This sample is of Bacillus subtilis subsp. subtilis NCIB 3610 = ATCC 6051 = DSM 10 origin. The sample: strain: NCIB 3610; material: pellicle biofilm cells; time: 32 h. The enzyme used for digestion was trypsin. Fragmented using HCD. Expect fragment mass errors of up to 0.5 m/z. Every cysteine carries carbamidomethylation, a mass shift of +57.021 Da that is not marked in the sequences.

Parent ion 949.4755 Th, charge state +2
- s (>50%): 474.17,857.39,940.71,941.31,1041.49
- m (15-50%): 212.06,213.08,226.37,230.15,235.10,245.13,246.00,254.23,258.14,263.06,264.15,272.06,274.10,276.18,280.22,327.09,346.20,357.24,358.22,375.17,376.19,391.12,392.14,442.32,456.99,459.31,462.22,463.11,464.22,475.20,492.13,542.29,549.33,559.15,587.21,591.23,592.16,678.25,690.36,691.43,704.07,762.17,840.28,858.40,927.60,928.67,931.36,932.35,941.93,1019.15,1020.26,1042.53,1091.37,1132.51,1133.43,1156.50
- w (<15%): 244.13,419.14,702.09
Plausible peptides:
1. RNLGSLTDAYEEIFNR - fairly high
Monoisotopic mass: 1896.9330 Da
Error: +1.8 ppm
Explained intensity: 29%
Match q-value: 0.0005
Observed mass: 1896.936 Da
Identified fragments: {"254.23": "b2-NH3", "419.14": "y3-NH3", "549.33": "y4", "678.25": "y5", "857.39": "b8", "858.40": "b8 iso1", "940.71": "precursor-H2O^2+", "941.31": "precursor-NH3^2+", "1041.49": "y8", "1042.53": "y8 iso1", "1091.37": "b10", "1156.50": "y9"}